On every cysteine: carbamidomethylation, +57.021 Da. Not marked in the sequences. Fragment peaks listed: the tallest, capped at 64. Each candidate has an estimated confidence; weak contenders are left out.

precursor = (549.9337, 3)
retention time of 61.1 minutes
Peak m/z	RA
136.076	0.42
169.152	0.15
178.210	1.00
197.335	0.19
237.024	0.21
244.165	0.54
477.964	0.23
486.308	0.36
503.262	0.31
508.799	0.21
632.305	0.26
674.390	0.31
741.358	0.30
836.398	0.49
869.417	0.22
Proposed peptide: K(gg)TFSYAGFEMQPK
Match confidence: 0.99
Elemental formula: C75H110N18O22S
Monoisotopic mass: 1646.7763 Da
Share of listed intensity explained: 49%
Bond coverage: 6 of 12
From protein: T-complex protein 1 subunit eta (CCT7, Q99832)
Protein's organism: Homo sapiens
Ions assigned:
y2	244.165
y7	836.398
imm(Y)	136.076
y4	503.262
b5	741.358
y5	632.305
b7	869.417

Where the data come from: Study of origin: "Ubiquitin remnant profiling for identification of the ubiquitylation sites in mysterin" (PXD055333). Species: Homo sapiens. Sample conditions: strain: HEK293T; material: cells; genotype: mysterin RING finger and RZ finger mutant (H4014N/H4509A) overexpression; extract: K-ε-GG ubiquitin remnant peptide enrichment. The sample was digested using trypsin. Spectra from Orbitrap Fusion Lumos, fragmentation method HCD.